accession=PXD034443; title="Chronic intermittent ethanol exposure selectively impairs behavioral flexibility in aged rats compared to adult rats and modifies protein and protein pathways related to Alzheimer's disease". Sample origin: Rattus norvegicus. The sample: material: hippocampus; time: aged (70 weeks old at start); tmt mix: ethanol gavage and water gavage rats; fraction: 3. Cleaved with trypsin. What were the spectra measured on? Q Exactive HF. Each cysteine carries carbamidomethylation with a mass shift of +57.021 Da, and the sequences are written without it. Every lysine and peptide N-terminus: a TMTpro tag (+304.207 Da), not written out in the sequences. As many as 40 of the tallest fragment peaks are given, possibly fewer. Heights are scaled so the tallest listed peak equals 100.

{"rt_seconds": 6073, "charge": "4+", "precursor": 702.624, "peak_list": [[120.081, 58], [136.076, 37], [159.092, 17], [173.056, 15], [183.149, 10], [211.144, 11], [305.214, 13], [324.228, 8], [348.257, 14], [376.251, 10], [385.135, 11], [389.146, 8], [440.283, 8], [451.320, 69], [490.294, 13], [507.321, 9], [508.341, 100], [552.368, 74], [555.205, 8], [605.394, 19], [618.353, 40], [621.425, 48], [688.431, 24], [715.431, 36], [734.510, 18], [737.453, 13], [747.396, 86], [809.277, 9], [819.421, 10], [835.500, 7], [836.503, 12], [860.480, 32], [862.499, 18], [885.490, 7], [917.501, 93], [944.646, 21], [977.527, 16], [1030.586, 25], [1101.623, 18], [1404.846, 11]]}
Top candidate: ANQELGLALDSWDLDFYTK (0.99)
Elemental formula: C116[13C]14H197N25[15N]4O39
Share of listed intensity explained: 64%
Bonds covered: 13 of 18
Protein match: Phosphoribosylformylglycinamidine synthase (Pfas, D4AB17)
Position in protein: 187-205
Neutral mass: 2806.467 Da
Annotated peaks: b6 = 917.501, b4 = 747.396, y2 = 552.368, y1 = 451.320, immonium F = 120.081, b3 = 618.353, immonium Y = 136.076, y3 = 715.431, b5 = 860.480, b7 = 1030.586, y4 = 862.499, b8 = 1101.623, immonium W = 159.092, y5 = 977.527, a1 = 348.257, b2 = 490.294, intact tag = 305.214, b1 = 376.251, int. DSW = 389.146